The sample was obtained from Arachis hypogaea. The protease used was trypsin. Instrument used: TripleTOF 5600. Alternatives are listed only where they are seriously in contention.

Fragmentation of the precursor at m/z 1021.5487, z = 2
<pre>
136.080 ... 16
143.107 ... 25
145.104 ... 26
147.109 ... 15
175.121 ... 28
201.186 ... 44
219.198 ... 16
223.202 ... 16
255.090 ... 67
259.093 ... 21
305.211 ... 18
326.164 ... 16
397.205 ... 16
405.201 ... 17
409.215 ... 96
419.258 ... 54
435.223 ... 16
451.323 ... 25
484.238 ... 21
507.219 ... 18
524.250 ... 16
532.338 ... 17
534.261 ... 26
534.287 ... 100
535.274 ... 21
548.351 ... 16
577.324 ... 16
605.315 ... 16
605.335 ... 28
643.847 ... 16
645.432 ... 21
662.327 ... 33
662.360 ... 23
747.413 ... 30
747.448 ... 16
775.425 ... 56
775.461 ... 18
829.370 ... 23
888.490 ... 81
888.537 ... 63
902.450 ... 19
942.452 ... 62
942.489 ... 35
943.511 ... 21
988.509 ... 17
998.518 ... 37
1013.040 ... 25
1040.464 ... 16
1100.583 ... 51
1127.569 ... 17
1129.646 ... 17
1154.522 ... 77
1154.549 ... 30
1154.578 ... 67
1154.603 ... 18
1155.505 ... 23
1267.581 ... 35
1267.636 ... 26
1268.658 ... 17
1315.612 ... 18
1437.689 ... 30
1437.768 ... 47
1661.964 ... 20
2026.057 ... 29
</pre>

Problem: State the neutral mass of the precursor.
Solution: 2041.083 Da, the result of (m/z minus 1.00728) times 2.

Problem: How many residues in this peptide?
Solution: Residue count: 16.

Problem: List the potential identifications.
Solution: [iTRAQ8plex]-NDAGLLPDLASFDSFR
Chance of being right: 0.99

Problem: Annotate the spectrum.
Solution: y1 (175.121); tag ion (305.211); y3 (409.215); b1 (419.258); int(PDLAS) (484.238); y4-NH3 (507.219); y4 (524.250); b2 (534.287); a3 (577.324); b3 (605.315); b5 (775.425); y7 (829.370); y8 (942.452); y9-NH3 (1040.464); b8 (1100.583); y10 (1154.549); y11 (1267.636)

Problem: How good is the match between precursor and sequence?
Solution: The mass error is +19.8 ppm, as the calculated m/z is 1021.5284.